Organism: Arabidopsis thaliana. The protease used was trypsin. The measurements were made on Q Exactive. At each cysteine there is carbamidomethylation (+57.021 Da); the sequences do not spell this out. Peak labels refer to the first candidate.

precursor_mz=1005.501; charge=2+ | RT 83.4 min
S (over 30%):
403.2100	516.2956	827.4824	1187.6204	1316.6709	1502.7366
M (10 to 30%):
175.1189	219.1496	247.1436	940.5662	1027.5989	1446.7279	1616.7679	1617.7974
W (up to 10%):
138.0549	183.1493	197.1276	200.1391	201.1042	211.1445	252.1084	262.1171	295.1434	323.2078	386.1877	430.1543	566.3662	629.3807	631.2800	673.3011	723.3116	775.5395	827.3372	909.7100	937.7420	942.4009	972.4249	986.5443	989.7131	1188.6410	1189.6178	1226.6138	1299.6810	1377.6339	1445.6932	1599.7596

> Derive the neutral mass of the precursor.
(m/z − 1.00728) × 2 = 2008.987 Da.

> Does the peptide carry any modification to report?
No.

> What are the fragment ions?
y1 (175.1189), y3 (403.2100), y4 (516.2956), y5 (629.3807), y7 (827.4824), y8 (940.5662), y9 (1027.5989), y10 (1187.6204), y11 (1316.6709), y13 (1502.7366), y14 (1616.7679), b2 (247.1436), y3-NH3 (386.1877), y14-NH3 (1599.7596), a2 (219.1496), int. LP-CO (183.1493), int. LP (211.1445), int. FN (262.1171), int. FF (295.1434), int. NGEE (430.1543)

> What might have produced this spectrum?
* VFFNGEECSLPTILPMR, probability 90%

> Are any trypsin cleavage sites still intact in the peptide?
The peptide contains none.

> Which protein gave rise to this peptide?
COBRA-like protein 7 (COBL7, Q8GZ17), residues 620 to 636; number of other genes with the same peptide: 4.

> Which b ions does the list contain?
b2.

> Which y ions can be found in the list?
y1, y3, y4, y5, y7, y8, y9, y10, y11, y13 and y14.